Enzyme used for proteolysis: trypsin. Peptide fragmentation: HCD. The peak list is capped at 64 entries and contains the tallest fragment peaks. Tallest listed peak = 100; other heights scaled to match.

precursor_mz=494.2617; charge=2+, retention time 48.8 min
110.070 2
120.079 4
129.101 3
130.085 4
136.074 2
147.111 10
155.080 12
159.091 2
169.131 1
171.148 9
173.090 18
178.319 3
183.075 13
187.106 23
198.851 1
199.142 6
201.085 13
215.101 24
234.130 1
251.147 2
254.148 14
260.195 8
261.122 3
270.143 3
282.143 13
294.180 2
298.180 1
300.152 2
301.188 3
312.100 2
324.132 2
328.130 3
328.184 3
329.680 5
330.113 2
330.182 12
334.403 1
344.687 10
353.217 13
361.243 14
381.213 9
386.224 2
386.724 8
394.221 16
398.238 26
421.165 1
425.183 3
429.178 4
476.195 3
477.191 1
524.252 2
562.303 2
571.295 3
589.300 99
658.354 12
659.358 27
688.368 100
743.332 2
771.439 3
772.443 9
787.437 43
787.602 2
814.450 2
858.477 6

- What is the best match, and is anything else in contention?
  EAVVC(nem)TLK
Confidence in the match: very strong, 99%

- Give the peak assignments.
  y1: 147.111
y2: 260.195
y3: 361.243
y4: 589.300
y5: 688.368
y5++: 344.687
y6: 787.437
y6++: 394.221
y7: 858.477
b2: 201.085
b3: 300.152
y1-H2O: 129.101
y1-NH3: 130.085
y4-H2O: 571.295
b2-H2O: 183.075
b3-H2O: 282.143
b4-H2O: 381.213
a2: 173.090
int VV-CO: 171.148
int VV: 199.142
int C(nem)T-H2O: 312.100
int VC(nem): 328.130
int C(nem)T: 330.113
int VC(nem)T: 429.178

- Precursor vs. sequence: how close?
  With a calculated m/z of 494.2626, the error comes to -1.8 ppm.

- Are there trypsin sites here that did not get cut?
  Missed sites: 0.

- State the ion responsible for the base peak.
  Peak at m/z 688.368, assigned y5: the last 5 residues (VCTLK), charge 1+.

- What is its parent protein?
  FGENESH: predicted gene_6.509 protein (FGENESH: predicted gene_6.509, A0A0K3CKI8, Rhodotorula toruloides), residues 1550 to 1557; it is shared, with other genes numbering 2.